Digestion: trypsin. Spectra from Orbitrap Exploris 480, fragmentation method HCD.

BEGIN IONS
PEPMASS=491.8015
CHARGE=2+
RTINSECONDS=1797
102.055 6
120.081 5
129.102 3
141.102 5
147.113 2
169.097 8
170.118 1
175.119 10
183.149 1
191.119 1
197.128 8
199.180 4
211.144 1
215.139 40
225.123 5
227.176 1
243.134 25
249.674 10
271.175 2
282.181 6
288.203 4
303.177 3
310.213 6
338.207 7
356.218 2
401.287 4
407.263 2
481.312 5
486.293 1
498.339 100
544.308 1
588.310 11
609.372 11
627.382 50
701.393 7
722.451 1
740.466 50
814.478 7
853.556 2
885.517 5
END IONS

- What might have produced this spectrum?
  ELIEPLIR
Estimated confidence: 99%

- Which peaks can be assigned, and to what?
  - 102.055: a1
- 175.119: y1
- 183.149: PL-CO internal
- 199.180: LI-CO internal
- 211.144: PL internal
- 215.139: a2
- 225.123: b2-H2O
- 227.176: LI internal
- 243.134: b2
- 249.674: y4 2+
- 271.175: y2-NH3
- 288.203: y2
- 338.207: b3-H2O
- 356.218: b3
- 401.287: y3
- 481.312: y4-NH3
- 498.339: y4
- 609.372: y5-H2O
- 627.382: y5
- 722.451: y6-H2O
- 740.466: y6
- 853.556: y7

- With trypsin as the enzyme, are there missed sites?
  There are none.

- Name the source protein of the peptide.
  Serine acetyltransferase (Amuc_0527, B2UNZ5), residues 87 to 94.